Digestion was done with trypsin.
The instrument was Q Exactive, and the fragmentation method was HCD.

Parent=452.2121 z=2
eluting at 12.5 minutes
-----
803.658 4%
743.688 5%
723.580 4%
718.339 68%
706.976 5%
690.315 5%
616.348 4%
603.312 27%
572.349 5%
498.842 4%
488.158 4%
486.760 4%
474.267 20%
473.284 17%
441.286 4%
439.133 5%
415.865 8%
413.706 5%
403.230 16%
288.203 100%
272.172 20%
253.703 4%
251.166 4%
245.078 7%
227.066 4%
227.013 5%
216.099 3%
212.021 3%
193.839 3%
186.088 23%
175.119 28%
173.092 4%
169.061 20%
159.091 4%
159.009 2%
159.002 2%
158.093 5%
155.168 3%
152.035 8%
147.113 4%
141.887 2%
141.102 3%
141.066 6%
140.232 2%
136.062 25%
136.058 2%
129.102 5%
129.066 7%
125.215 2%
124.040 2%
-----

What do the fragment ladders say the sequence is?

Precursor m/z 452.2121, charge 2+, neutral mass 902.410 Da.

Beginning at water plus a proton (19.018), read the y ions from the C-terminus:
y1 175.119: +156.101 = R
y2 288.203: +113.084 = L/I
y3 403.230: +115.027 = D
y4 474.267: +71.037 = A
y5 603.312: +129.045 = E
y6 718.339: +115.027 = D
Step from the final y ion to the whole peptide (MH+): 185.08 = possibly A + N, or G + Q

Reading, N- to C-terminus: <gap 185.08>DEADLR (unresolved stretches are given as masses). L stands for leucine or isoleucine, which have the same mass.

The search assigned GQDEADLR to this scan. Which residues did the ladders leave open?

GQ accounts for the 185.08 gap (calc. 185.080).
Peptide mass: 902.409 Da (calculated).

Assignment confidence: very high
Fragment matches: 288.203 is y2; 718.339 is y6; 175.119 is y1; 603.312 is y5; 186.088 is b2; 169.061 is b2-NH3; 474.267 is y4; 403.230 is y3; 245.078 is internal-DE; 158.093 is a2; 227.066 is internal-DE-H2O